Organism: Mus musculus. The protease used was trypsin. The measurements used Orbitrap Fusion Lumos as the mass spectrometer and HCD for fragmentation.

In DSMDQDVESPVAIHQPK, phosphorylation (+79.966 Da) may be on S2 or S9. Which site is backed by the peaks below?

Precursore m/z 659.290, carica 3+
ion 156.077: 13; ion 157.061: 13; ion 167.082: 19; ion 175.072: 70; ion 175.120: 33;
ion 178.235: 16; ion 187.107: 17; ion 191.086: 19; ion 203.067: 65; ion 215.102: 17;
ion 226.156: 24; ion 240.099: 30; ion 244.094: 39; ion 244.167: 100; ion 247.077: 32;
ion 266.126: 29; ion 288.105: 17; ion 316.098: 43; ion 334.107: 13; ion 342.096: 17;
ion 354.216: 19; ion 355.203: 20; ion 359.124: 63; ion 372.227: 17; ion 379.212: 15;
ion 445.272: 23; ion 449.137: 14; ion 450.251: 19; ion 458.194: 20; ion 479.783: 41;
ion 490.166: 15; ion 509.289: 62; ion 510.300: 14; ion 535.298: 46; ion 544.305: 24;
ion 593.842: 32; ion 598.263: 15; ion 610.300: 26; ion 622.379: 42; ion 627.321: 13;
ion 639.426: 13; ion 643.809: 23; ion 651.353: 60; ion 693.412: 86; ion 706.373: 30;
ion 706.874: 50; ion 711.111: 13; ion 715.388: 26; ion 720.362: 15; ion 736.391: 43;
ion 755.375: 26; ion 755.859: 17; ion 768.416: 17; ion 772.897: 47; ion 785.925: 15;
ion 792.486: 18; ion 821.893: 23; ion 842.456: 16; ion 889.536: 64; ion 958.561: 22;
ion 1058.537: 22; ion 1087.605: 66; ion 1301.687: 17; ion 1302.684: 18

The assignment to S9 agrees with b2 at 203.067, b4 at 449.137 and y14++ at 821.893, while the assignment to S2 does not. The modification is assigned to S9: DSMDQDVES[Phospho]PVAIHQPK.

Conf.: 99%
Fragment assignments: [(244.167, "y2"), (372.227, "y3"), (509.289, "y4"), (622.379, "y5"), (693.412, "y6"), (792.486, "y7"), (889.536, "y8"), (445.272, "y8++"), (821.893, "y14++"), (203.067, "b2"), (334.107, "b3"), (449.137, "b4"), (226.156, "y2-H2O"), (354.216, "y3-H2O"), (355.203, "y3-NH3"), (958.561, "y9-H3PO4"), (479.783, "y9-H3PO4++"), (1087.605, "y10-H3PO4"), (544.305, "y10-H3PO4++"), (593.842, "y11-H3PO4++"), (1301.687, "y12-H3PO4"), (651.353, "y12-H3PO4++"), (715.388, "y13-H3PO4++"), (755.375, "y13-H2O++"), (755.859, "y13-NH3++"), (772.897, "y14-H3PO4++"), (316.098, "b3-H2O"), (175.072, "a2"), (244.094, "internal DQ"), (247.077, "internal MD"), (266.126, "internal HQ"), (359.124, "internal DQD"), (379.212, "internal IHQ"), (450.251, "internal AIHQ"), (458.194, "internal DQDV"), (490.166, "internal MDQD"), (1302.684, "y12-H3PO4 isotope")]